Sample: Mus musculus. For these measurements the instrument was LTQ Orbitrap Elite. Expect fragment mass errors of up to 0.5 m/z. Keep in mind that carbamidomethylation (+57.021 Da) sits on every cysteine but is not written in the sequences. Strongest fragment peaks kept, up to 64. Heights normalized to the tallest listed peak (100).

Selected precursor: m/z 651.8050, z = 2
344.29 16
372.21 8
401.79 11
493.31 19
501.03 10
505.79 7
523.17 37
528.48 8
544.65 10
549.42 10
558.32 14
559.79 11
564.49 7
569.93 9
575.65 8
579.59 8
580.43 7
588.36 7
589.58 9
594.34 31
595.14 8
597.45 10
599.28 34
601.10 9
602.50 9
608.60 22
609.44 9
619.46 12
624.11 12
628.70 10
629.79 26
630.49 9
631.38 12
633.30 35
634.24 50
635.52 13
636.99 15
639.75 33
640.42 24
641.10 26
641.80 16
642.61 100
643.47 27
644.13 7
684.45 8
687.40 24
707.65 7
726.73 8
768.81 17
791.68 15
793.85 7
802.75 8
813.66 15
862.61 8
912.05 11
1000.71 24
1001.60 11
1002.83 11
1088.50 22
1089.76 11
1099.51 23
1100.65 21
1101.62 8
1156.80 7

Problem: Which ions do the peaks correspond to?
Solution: 558.32: y5, 687.40: y6 +E, 401.79: y7++ +D, 523.17: y9++ +LE, 372.21: b3 +(-nh3)-CDL, 501.03: b4 +E, 1099.51: b9, 344.29: a3 or y6++, 642.61: prec-H2O++

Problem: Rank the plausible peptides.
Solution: (-nh3)-CDLEDERVVGK, almost certain

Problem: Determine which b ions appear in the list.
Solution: b3, b4 and b9.